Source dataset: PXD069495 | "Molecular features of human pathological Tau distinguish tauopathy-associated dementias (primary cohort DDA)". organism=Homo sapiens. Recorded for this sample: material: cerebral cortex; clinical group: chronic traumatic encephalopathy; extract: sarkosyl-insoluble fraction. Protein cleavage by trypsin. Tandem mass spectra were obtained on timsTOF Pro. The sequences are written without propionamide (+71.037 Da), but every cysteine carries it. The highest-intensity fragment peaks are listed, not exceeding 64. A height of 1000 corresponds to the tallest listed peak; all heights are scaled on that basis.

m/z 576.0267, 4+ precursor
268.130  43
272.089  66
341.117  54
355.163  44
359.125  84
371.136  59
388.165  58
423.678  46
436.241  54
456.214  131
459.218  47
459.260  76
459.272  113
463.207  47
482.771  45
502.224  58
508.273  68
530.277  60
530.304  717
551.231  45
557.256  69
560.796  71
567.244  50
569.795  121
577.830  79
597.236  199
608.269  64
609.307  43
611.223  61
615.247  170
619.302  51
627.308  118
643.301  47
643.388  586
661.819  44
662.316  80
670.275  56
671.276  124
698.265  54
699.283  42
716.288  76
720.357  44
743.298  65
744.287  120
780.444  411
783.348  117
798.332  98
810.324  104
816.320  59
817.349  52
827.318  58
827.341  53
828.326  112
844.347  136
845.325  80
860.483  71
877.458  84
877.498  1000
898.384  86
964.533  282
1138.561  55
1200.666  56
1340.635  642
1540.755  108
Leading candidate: QMEKDETVSDCSPHIANIGR
Confidence: near certain
PTMs: only the fixed ones
Theoretical neutral mass: 2300.0525 Da
Precursor mass error: +10.9 ppm
Share of listed intensity explained: 63%
Bond coverage: 11 of 19
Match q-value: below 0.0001
Source protein: F-actin-capping protein subunit beta (CAPZB, P47756)
Observed mass: 2300.078 Da
Order not shown by the fragments: Q1-E6, N17-R20
Identified fragments:
y8 877.498
y5 530.304
y12 1340.635
y6 643.388
y7 780.444
y9 964.533
b5-NH3 615.247
b7-H2O 844.347
y10^2 569.795
b6-NH3 744.287
y11^2 627.308
y4 459.272
y14 1540.755
b7-NH3 845.325
y12-NH3^2 662.316
y8-NH3 860.483
y10-H2O^2 560.796
b6-H2O 743.298
b3-H2O 371.136
y9^2 482.771
y13^2 720.357
y12-H2O^2 661.819